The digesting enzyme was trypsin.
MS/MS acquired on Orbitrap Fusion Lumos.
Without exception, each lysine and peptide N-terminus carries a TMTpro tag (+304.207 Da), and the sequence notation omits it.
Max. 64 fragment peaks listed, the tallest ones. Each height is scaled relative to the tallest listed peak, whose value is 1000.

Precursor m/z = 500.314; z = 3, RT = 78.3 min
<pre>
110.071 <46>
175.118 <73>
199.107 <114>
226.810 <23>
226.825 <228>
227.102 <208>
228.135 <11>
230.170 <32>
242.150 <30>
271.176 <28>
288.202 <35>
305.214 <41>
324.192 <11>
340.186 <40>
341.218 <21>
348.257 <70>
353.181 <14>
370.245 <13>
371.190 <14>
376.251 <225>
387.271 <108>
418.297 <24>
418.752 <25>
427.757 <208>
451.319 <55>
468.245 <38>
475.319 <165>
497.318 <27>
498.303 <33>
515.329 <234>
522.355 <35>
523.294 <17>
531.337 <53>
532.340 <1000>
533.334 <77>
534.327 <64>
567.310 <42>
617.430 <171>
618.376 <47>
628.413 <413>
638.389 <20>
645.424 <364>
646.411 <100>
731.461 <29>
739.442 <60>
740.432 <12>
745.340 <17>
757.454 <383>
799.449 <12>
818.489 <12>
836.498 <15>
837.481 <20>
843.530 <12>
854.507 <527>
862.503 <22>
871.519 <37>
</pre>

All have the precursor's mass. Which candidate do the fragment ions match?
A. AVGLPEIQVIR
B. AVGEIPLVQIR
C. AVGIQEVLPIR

A
For the b and y ions, the match counts are 13 for A, 8 for B and 8 for C.

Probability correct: 0.99
Peak assignments: [(532.340, "b3"), (854.507, "y7"), (628.413, "y5"), (757.454, "y6"), (645.424, "b4"), (515.329, "y4"), (376.251, "b1"), (427.757, "y7 2+"), (227.102, "internal PE"), (617.430, "a4"), (475.319, "b2"), (199.107, "internal PE-CO"), (387.271, "y3"), (175.118, "y1"), (348.257, "a1"), (739.442, "y6-H2O"), (567.310, "internal PEIQV"), (305.214, "whole tag"), (340.186, "internal LPE"), (468.245, "internal PEIQ"), (871.519, "b6"), (288.202, "y2"), (498.303, "y4-NH3"), (242.150, "internal IQ"), (271.176, "y2-NH3"), (497.318, "y4-H2O"), (418.752, "y7-H2O 2+"), (341.218, "internal IQV"), (837.481, "y7-NH3"), (836.498, "y7-H2O"), (353.181, "internal EIQ-H2O"), (371.190, "internal EIQ"), (370.245, "y3-NH3"), (740.432, "y6-NH3"), (843.530, "a6"), (228.135, "internal QV")]